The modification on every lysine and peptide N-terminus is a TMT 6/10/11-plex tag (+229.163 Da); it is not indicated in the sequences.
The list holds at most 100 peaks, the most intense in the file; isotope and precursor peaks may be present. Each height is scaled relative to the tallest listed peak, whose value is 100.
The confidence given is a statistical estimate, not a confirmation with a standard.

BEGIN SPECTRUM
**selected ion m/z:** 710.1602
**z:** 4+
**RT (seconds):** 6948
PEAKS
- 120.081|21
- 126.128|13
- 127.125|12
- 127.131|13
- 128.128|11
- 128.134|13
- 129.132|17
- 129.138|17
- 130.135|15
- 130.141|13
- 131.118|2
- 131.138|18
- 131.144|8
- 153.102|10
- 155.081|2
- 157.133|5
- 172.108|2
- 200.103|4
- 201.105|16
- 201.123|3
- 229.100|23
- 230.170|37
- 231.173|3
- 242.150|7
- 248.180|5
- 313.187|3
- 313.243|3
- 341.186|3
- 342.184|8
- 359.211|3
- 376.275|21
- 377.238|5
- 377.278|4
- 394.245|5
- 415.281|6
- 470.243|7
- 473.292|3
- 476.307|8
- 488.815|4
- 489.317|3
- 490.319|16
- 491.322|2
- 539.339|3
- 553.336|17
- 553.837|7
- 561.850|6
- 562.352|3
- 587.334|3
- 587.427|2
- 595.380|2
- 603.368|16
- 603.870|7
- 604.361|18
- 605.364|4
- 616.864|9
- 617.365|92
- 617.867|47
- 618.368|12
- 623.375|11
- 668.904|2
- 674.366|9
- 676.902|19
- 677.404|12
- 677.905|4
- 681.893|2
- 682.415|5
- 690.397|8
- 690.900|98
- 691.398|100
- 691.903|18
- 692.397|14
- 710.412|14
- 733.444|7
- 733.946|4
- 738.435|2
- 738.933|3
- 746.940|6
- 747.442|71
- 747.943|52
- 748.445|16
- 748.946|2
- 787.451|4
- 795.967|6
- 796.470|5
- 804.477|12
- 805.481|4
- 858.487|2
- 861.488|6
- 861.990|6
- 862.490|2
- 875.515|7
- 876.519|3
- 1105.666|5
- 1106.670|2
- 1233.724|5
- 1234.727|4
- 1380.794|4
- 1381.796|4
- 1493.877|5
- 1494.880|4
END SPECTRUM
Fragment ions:
376.275	y1
490.319	y2
604.361	y3
691.398	y4
804.477	y5
875.515	y6
587.427	b1
415.281	b3++
488.815	b4++
1105.666	b5
553.336	b5++
1233.724	b6
617.365	b6++
1380.794	b7
690.900	b7++
1493.877	b8
747.442	b8++
795.967	b9++
861.488	b10++
473.292	y2-NH3
587.334	y3-NH3
674.366	y4-NH3
787.451	y5-NH3
858.487	y6-NH3
681.893	b7-H2O++
738.435	b8-H2O++
738.933	b8-NH3++
172.108	internal QA-CO
200.103	internal QA
201.105	internal PM-CO
201.123	internal IS
229.100	internal PM
242.150	internal LQ
313.187	internal LQA
342.184	internal LPM
470.243	internal PMLQ
120.081	immonium F
230.170	cleaved tag
126.128	reporter ion
127.125	reporter ion
127.131	reporter ion
128.128	reporter ion
128.134	reporter ion
129.132	reporter ion
129.138	reporter ion
130.135	reporter ion
130.141	reporter ion
131.138	reporter ion
131.144	reporter ion
231.173	cleaved tag isotope
377.278	y1 isotope
489.317	b4++ isotope
491.322	y2 isotope
553.837	b5++ isotope
605.364	y3 isotope
617.867	b6++ isotope
618.368	b6++ 2nd isotope
692.397	y4 isotope
747.943	b8++ isotope
748.445	b8++ 2nd isotope
748.946	b8++ 3rd isotope
796.470	b9++ isotope
805.481	y5 isotope
861.990	b10++ isotope
862.490	b10++ 2nd isotope
876.519	y6 isotope
1106.670	b5 isotope
1234.727	b6 isotope
1381.796	b7 isotope
1494.880	b8 isotope
Top hit: KIEFEQFLPMLQAISNNK
Reliability: 99%
Theoretical neutral mass: 2836.6130 Da | Matched intensity: 83% | Species: Equus caballus

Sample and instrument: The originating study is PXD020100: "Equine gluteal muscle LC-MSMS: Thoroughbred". Taxonomy: Equus caballus. The sample: strain: Thoroughbred; material: gluteus medius muscle; mixed groups: 5 RER-susceptible and 5 control horses in one TMT11 multiplex. The protease used was trypsin. Source instrument: Q Exactive HF.